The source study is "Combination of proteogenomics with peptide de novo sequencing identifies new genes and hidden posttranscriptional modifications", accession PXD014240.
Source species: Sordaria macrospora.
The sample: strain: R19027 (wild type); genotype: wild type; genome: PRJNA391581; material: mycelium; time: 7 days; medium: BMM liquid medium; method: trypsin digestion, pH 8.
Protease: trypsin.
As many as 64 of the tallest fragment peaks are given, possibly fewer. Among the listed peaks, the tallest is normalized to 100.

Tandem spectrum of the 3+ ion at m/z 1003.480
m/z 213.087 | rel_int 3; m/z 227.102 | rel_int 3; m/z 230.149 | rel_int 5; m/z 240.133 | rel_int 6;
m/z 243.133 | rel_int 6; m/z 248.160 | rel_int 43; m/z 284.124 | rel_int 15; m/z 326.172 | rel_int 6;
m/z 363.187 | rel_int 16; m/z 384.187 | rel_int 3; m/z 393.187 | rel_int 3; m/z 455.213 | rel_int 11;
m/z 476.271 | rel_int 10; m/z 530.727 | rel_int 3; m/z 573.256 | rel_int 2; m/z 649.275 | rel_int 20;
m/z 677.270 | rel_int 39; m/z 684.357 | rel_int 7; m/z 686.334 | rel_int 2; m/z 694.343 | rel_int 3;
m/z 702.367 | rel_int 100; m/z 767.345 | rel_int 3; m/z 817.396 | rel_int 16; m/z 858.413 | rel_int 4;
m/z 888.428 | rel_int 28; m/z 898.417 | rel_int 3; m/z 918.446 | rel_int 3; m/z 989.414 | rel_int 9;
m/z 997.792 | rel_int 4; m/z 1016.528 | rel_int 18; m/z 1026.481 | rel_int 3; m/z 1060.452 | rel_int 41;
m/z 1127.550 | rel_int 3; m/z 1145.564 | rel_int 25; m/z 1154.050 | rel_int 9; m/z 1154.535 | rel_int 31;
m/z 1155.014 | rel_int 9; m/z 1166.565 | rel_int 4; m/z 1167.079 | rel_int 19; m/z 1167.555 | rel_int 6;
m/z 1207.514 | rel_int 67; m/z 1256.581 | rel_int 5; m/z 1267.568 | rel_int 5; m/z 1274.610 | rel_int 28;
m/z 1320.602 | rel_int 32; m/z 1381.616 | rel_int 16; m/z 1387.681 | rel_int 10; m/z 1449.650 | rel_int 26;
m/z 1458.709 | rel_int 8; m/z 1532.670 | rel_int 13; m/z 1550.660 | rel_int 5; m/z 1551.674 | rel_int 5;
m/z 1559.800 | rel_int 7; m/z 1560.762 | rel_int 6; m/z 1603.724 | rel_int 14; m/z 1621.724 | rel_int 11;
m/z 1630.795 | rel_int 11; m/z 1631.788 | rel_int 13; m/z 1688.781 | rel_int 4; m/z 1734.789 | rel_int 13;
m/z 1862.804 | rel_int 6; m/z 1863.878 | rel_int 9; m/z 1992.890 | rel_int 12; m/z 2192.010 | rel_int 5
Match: C[Pyro-carbamidomethyl]LPADHPSQAFLETALEEKADPEIDTK
Est. probability: 0.70
Could also be: other, probability 0.30
Neutral mass: 3007.418 Da
What each peak is: int DP (213.09); int PE (227.10); y2-H2O (230.15); int LE (243.13); y2 (248.16); int PAD (284.12); y3 (363.19); int PSQA (384.19); int DPEI (455.21); y4 (476.27); b10(2+) (530.73); a6 (649.28); b6 (677.27); y6-H2O (684.36); y12(2+) (694.34); y6 (702.37); b14-NH3(2+) (767.35); y7 (817.40); y8 (888.43); b9 (989.41); prec-NH3(3+) (997.79); y9 (1016.53); b10 (1060.45); y10-H2O (1127.55); y10 (1145.56); b21(2+) (1154.05); y21(2+) (1166.57); b11 (1207.51); y11-H2O (1256.58); y11 (1274.61); b12 (1320.60); y12 (1387.68); b13 (1449.65); y13 (1458.71); b14-H2O (1532.67); y14 (1559.80); b15-H2O (1603.72); b15 (1621.72); b16 (1734.79); b17 (1863.88); b18 (1992.89); b20 (2192.01)